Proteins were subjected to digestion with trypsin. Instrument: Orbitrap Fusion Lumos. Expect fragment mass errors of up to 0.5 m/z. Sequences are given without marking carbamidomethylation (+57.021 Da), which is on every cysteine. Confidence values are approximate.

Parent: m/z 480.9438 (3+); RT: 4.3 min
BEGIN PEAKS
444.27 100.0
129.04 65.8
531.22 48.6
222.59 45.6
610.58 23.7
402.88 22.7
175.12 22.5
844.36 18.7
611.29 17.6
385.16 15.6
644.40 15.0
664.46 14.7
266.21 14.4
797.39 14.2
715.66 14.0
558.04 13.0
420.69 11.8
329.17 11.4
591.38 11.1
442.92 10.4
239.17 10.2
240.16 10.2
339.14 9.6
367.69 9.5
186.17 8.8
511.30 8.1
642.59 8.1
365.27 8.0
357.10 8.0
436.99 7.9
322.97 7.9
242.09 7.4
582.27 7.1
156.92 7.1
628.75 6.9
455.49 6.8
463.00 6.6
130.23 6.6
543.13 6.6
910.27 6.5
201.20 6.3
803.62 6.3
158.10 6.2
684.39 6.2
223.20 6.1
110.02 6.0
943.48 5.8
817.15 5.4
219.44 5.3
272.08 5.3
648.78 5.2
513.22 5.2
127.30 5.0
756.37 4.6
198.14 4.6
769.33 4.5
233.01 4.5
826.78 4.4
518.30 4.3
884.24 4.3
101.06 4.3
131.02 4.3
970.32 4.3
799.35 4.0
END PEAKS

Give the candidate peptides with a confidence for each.
#1 LKQKVEALSPGDR, confident, 99%

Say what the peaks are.
y1: 175.12
y4: 444.27
y4^2: 222.59
y5: 531.22
y5^2: 266.21
y6: 644.40
y8: 844.36
y9: 943.48
y12^2: 664.46
b2: 242.09
b7: 797.39
y2-H2O: 272.08
y3-H2O: 329.17
y5-H2O: 513.22
y11-H2O^2: 591.38

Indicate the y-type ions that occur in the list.
y1, y4, y5, y6, y8, y9 and y12.

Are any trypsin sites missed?
2 (after K2 and K4).

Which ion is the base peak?
m/z 444.27 corresponds to y4, i.e. the last 4 residues (PGDR), charge 1+.

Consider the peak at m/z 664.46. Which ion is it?
m/z: 664.46 | Ion: y12^2 | Description: the last 12 residues (KQKVEALSPGDR), charge 2+